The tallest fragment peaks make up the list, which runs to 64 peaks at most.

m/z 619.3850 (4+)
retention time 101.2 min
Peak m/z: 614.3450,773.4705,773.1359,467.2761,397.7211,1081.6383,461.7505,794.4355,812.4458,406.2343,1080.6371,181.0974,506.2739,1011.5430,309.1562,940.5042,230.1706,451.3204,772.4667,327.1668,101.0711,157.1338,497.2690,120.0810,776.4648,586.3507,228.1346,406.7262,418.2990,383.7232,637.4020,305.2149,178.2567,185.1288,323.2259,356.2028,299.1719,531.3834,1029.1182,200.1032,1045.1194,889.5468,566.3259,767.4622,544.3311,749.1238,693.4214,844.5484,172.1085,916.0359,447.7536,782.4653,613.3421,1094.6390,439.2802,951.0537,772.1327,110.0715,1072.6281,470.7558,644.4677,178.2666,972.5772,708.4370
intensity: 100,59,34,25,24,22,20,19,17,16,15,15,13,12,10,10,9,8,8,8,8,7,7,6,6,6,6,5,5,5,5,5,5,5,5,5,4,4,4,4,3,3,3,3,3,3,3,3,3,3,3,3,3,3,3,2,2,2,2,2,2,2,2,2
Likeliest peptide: (+304.21)-ILLAELEQLK(+304.21)GQGK(+304.21), carrying a sodium ion in place of a proton (+21.982 Da) at an undetermined site
ID confidence: 0.40
Neutral mass: 2473.511 Da
Explained peaks: 451.32 y1 | 693.42 y4 | 544.33 y9^3 | 916.04 y11^2 | 972.58 y12^2 | 1029.12 y13^2 | 418.30 b1 | 531.38 b2 | 644.47 b3 | 844.55 b5 | 101.07 immonium Q | 305.21 tag ion

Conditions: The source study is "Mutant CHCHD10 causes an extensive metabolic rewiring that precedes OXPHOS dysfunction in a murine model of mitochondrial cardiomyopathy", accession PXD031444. Sample source (organism): Mus musculus. The sample: material: heart. Proteins were digested with trypsin. Mass spectrometer Orbitrap Fusion Lumos, fragmentation HCD.